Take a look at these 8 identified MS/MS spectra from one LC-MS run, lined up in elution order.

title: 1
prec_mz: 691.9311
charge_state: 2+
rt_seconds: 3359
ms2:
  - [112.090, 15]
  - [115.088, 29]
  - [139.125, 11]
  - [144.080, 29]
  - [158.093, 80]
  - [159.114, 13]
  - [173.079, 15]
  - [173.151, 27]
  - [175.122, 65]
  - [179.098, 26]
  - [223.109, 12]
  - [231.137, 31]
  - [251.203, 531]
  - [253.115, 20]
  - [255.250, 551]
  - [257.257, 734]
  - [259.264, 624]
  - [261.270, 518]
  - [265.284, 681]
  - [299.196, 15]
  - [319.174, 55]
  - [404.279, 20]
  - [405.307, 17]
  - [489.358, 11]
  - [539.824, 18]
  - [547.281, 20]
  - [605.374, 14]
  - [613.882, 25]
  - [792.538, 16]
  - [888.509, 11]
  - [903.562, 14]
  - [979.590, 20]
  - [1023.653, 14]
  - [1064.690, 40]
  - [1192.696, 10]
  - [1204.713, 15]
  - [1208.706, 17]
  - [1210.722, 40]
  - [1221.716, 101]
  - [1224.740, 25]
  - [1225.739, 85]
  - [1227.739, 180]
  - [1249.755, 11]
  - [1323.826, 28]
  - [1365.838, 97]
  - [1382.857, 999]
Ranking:
* [TMTpro]-VK[TMTpro]LDGSR 90%
PTMs: a TMTpro tag on the N-terminus and a TMTpro tag on K2 | Calculated monoisotopic mass: 1381.8538 Da
Fragment ions: 158.093: y1-NH3 | 175.122: y1 | 319.174: y3 | 404.279: b1 | 547.281: y5 | 979.590: y6 | 1064.690: b4 | 1382.857: precursor

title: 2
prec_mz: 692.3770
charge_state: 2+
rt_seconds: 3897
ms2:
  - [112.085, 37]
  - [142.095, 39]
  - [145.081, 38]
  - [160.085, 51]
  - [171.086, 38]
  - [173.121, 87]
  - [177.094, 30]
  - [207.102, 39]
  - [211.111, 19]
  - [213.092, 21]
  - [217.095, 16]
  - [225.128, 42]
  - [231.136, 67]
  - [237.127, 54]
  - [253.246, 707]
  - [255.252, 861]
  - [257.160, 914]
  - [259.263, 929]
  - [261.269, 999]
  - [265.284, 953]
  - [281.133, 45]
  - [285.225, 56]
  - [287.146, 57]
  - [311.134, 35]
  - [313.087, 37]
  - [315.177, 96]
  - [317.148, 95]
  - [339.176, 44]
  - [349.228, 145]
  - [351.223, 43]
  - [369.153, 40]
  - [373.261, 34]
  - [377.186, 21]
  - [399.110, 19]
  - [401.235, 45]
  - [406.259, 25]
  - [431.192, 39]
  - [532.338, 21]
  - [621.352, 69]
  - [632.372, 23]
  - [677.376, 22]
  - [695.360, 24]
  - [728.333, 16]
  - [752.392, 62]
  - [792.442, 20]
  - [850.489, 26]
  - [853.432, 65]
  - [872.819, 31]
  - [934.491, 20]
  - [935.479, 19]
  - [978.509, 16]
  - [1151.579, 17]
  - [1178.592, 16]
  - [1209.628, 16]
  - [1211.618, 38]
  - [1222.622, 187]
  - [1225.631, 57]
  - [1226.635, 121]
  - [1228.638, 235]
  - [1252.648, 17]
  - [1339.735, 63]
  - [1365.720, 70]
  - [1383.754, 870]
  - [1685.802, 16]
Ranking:
* [TMTpro]-TTNMTVSAVR 90%
PTMs: a TMTpro tag on the N-terminus | Calculated monoisotopic mass: 1382.7512 Da | Protein match: Carnitine O-palmitoyltransferase 2, mitochondrial (Cpt2, G3GTN3)
Fragment ions: 257.160: y2-NH3 | 406.259: b1 | 621.352: b3 | 632.372: y6 | 752.392: b4 | 853.432: b5 | 934.491: b6-H2O | 935.479: b6-NH3 | 978.509: y9 | 1209.628: b9 | 1383.754: precursor

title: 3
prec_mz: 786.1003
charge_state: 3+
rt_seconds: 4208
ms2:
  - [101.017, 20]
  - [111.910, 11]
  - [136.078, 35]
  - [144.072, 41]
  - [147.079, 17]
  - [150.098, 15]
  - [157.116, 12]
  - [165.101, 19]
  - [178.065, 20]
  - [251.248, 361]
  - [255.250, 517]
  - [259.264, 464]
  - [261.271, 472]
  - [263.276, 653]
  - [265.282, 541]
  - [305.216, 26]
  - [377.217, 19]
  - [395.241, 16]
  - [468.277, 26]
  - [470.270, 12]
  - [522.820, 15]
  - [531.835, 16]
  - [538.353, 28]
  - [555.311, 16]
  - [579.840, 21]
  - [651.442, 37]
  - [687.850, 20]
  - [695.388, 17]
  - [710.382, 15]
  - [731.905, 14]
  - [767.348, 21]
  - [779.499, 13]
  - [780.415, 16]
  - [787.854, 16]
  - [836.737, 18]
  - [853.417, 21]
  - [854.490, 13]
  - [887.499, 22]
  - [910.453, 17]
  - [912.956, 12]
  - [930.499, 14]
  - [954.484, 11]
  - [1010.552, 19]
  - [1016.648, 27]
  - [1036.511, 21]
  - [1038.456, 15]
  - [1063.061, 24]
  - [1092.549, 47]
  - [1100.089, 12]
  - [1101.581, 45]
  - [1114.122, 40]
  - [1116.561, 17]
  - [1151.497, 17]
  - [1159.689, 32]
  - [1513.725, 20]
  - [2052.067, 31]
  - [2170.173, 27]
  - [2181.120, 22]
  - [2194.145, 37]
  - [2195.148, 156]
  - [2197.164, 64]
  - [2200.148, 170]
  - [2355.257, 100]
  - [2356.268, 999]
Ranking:
* [TMTpro]-YSGK[TMTpro]DGNSC[Carbamidomethyl]QLSK[TMTpro] 90%
PTMs: a TMTpro tag on the N-terminus, a TMTpro tag on K4, carbamidomethylation on C9 and a TMTpro tag on K13 | Calculated monoisotopic mass: 2355.2674 Da
Fragment ions: 136.078: Imm-Y | 305.216: whole tag | 468.277: b1 | 470.270: y5²⁺ | 522.820: b4²⁺ | 538.353: y2 | 555.311: b2 | 651.442: y3 | 779.499: y4 | 780.415: precursor-NH3³⁺ | 853.417: b10²⁺ | 2356.268: precursor

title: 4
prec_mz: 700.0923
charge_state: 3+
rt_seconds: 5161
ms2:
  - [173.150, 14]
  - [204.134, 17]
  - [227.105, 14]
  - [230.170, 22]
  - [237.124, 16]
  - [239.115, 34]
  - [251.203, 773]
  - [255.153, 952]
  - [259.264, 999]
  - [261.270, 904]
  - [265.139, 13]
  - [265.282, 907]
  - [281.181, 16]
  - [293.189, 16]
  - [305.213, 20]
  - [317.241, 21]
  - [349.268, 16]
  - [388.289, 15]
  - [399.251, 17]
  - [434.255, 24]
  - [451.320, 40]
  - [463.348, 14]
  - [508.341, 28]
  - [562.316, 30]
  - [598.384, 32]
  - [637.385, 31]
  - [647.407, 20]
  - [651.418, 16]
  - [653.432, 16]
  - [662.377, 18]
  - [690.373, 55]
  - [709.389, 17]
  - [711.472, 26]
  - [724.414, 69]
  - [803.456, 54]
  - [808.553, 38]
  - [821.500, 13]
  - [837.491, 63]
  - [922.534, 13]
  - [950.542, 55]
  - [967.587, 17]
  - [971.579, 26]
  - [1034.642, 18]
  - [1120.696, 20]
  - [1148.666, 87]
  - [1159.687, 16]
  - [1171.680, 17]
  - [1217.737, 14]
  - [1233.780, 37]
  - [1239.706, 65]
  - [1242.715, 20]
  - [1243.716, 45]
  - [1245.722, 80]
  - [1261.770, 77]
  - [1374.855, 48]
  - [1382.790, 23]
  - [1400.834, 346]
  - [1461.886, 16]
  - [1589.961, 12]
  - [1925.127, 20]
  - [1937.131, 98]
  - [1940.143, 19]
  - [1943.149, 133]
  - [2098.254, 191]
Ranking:
* [TMTpro]-AK[TMTpro]PENIISEGK[TMTpro] 90%
PTMs: a TMTpro tag on the N-terminus, a TMTpro tag on K2 and a TMTpro tag on K11 | Calculated monoisotopic mass: 2097.2615 Da
Fragment ions: 305.213: whole tag | 451.320: y1 | 508.341: y2 | 637.385: y3 | 724.414: y4 | 808.553: b2 | 837.491: y5 | 1034.642: b4 | 1233.780: a6 | 1261.770: b6 | 1374.855: b7 | 1461.886: b8 | 2098.254: precursor

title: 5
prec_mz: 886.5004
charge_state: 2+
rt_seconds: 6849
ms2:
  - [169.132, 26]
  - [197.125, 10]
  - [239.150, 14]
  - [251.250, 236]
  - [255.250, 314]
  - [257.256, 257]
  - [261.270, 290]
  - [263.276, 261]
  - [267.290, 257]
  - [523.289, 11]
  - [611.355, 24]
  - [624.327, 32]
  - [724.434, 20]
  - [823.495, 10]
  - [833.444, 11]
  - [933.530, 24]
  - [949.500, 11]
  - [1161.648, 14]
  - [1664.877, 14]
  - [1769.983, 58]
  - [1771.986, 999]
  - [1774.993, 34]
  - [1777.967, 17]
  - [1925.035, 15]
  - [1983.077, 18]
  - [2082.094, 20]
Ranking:
* [TMTpro]-MSTPVEVLC[Carbamidomethyl]K[TMTpro] 90%
PTMs: a TMTpro tag on the N-terminus, carbamidomethylation on C9 and a TMTpro tag on K10 | Calculated monoisotopic mass: 1770.9869 Da | Protein match: Casein kinase I isoform alpha (Csnk1a1, A0A9J7FEY2)
Fragment ions: 523.289: b2 | 611.355: y2 | 624.327: b3 | 724.434: y3 | 823.495: y4 | 949.500: b6 | 1161.648: b8 | 1771.986: precursor

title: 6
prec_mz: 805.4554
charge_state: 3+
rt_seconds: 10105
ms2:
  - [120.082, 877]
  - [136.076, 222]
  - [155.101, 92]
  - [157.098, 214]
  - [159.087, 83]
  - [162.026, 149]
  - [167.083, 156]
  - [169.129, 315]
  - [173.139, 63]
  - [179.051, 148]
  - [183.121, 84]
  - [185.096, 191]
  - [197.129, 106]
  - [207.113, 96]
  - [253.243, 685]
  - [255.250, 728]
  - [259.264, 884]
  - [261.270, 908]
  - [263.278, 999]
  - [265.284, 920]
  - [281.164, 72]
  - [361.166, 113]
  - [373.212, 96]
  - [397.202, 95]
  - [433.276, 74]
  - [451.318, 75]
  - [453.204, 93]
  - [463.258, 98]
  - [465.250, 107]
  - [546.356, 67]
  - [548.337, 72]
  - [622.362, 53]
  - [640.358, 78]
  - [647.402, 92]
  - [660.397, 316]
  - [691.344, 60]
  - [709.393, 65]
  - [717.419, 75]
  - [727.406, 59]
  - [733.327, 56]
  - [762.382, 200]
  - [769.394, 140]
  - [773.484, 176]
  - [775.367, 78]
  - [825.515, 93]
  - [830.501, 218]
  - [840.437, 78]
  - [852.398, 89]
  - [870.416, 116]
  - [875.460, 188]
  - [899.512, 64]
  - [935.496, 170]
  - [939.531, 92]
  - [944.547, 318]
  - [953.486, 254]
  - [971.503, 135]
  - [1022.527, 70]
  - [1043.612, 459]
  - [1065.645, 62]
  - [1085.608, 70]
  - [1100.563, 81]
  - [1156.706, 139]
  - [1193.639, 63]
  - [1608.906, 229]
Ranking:
* [TMTpro]-FSTETTFLVDK[TMTpro]YEIL 90%
PTMs: a TMTpro tag on the N-terminus and a TMTpro tag on K11 | Calculated monoisotopic mass: 2413.3278 Da
Fragment ions: 120.082: Imm-F | 136.076: Imm-Y | 622.362: b3-H2O | 640.358: b3 | 769.394: b4 | 939.531: b11²⁺ | 953.486: b6-H2O | 971.503: b6 | 1100.563: b7-H2O

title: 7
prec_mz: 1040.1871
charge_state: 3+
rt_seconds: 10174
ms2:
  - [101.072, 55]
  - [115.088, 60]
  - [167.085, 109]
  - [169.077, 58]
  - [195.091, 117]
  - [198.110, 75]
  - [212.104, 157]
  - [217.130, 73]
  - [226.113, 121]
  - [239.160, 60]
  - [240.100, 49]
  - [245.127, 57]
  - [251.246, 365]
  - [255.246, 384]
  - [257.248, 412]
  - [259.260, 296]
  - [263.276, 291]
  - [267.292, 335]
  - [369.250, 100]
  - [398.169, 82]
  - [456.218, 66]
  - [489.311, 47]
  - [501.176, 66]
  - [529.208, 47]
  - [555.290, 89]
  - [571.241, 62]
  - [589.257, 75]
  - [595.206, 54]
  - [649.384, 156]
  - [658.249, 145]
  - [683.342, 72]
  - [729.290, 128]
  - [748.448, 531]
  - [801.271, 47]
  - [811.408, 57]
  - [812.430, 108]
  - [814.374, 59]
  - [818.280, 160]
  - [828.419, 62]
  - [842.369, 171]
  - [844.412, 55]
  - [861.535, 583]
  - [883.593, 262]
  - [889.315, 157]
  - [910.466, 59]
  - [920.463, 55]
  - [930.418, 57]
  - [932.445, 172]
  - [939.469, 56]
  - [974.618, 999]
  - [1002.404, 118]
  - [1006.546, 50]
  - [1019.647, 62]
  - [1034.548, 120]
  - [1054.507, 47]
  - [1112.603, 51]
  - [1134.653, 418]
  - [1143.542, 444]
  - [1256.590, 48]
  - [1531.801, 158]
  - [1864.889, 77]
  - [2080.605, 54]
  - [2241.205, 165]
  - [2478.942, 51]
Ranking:
* [TMTpro]-GTSVVLIC[Carbamidomethyl]PQDGMEAIPNPFVQQQDA 90%
PTMs: a TMTpro tag on the N-terminus and carbamidomethylation on C8 | Calculated monoisotopic mass: 3117.5436 Da | Protein match: U6 snRNA-associated Sm-like protein LSm7 (Lsm7, G3HFB8)
Fragment ions: 101.072: Imm-Q | 398.169: PQDG internal | 501.176: C[Carbamidomethyl]PQD internal | 529.208: PQDGM internal | 555.290: PNPFV internal | 571.241: y5-H2O | 589.257: y5 | 649.384: b4 | 658.249: PQDGME internal | 748.448: b5 | 861.535: b6 | 932.445: y8 | 974.618: b7 | 1134.653: b8 | 1143.542: y10 | 1531.801: b12

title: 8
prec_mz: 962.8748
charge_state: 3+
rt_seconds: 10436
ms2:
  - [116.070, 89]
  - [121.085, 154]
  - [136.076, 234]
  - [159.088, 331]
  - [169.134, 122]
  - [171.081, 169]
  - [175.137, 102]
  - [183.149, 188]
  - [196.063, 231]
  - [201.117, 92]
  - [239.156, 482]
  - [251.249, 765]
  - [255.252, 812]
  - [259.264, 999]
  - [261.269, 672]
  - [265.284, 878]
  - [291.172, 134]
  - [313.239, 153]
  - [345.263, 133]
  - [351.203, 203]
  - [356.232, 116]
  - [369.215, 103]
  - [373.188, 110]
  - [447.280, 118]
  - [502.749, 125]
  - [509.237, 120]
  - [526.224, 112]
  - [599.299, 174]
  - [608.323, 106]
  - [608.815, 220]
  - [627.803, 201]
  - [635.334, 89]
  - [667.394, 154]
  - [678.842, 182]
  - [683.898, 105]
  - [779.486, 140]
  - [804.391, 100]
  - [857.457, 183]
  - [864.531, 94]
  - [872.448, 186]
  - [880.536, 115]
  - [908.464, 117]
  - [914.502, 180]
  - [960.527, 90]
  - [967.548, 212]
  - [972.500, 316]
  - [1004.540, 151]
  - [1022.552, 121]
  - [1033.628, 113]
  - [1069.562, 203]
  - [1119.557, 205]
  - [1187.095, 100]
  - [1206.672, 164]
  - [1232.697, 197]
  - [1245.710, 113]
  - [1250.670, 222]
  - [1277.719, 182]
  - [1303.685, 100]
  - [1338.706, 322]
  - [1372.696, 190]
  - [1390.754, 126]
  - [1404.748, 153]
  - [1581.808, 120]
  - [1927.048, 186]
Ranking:
* [TMTpro]-AAPPTDDPLSLLDPLWTLNK[TMTpro]T 90%
PTMs: a TMTpro tag on the N-terminus and a TMTpro tag on K20 | Calculated monoisotopic mass: 2885.6036 Da
Fragment ions: 159.088: Imm-W | 447.280: b2 | 779.486: y4 | 857.457: b6 | 880.536: y5 | 972.500: b7 | 1069.562: b8

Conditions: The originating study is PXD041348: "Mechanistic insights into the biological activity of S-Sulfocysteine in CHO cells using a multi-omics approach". The sample derives from Cricetulus griseus. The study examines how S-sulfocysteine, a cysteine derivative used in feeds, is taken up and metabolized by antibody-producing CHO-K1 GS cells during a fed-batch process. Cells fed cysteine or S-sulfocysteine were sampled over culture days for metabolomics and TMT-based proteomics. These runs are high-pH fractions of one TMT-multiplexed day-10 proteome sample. Experimental condition: run type: fraction series; strain: CHO-K1 GS; material: cells; extract: tryptic peptides, high pH reversed-phase fraction; fraction: fraction 3. Peptides were generated by digestion with trypsin. The instrument was timsTOF Pro.